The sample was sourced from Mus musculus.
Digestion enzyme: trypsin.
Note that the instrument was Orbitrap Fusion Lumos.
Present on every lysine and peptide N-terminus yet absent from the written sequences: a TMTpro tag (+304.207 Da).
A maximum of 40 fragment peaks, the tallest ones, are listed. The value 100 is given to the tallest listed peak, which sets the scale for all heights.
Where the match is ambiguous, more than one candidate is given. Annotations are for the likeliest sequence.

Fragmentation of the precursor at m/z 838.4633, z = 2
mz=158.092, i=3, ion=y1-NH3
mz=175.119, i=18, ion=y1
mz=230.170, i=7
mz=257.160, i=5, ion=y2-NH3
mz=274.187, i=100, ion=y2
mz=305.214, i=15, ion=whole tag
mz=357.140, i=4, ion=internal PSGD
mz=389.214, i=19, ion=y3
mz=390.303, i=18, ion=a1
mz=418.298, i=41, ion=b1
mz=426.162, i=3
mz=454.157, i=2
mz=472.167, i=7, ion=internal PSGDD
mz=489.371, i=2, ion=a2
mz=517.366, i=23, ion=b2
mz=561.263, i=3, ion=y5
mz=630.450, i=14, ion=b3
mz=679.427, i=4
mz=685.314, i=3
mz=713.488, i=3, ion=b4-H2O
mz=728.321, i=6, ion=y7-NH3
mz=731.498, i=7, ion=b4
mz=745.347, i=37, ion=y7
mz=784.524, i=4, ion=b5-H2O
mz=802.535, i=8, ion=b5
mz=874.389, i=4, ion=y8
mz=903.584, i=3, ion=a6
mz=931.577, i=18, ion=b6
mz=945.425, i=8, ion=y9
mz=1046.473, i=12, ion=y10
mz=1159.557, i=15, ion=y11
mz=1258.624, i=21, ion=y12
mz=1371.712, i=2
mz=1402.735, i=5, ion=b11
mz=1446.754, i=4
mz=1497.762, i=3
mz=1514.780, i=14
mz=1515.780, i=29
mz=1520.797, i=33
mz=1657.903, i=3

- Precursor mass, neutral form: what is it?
  The neutral mass is 1674.912 Da, from (m/z − 1.00728) × 2.

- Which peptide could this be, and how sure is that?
  IVLTAEPSGDDVR
Assignment confidence: 99%
Other candidates: none

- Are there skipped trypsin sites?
  Count: 0.